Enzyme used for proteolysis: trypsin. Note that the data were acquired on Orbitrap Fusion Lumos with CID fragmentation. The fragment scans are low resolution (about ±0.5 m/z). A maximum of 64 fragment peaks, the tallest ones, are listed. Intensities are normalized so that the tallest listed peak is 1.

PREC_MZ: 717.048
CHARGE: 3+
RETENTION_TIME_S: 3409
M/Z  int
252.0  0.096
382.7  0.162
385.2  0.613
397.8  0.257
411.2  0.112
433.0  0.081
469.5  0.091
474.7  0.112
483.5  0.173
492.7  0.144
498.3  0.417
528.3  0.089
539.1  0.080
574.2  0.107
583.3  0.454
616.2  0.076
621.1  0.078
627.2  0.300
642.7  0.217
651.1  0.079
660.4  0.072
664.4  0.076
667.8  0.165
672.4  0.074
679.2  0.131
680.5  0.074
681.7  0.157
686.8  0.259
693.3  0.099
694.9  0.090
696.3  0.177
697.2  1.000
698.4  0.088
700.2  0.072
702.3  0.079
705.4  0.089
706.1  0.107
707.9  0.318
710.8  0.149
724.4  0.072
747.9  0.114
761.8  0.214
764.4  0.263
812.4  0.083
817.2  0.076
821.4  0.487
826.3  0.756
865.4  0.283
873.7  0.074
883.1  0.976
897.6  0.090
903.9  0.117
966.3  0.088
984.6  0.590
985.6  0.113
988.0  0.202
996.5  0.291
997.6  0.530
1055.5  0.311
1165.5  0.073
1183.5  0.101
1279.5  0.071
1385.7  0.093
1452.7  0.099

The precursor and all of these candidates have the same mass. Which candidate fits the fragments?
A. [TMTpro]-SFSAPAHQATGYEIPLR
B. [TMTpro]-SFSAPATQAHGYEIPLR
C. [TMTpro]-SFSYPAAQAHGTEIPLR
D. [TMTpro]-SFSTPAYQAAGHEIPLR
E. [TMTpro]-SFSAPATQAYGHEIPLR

E
Counting the matched b and y ions gives 15 for A, 20 for B, 9 for C, 13 for D and 24 for E.

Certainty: 0.99
Assigned peaks:
b4	697.2
b14²⁺	883.1
b13²⁺	826.3
y3	385.2
y8	984.6
y7	821.4
b9²⁺	583.3
y4	498.3
y9	1055.5
y5	627.2
b6	865.4
y6	764.4
b5²⁺	397.8
y11²⁺	642.7
b12²⁺	761.8
b16²⁺	988.0
y6²⁺	382.7
y8²⁺	492.7
b4-H2O	679.2
y8 13C	985.6
y7²⁺	411.2
b9-H2O²⁺	574.2
y10	1183.5
y13	1452.7
b11²⁺	693.3
b11	1385.7
y9²⁺	528.3
b7	966.3
b4 13C	698.4
b13-H2O²⁺	817.2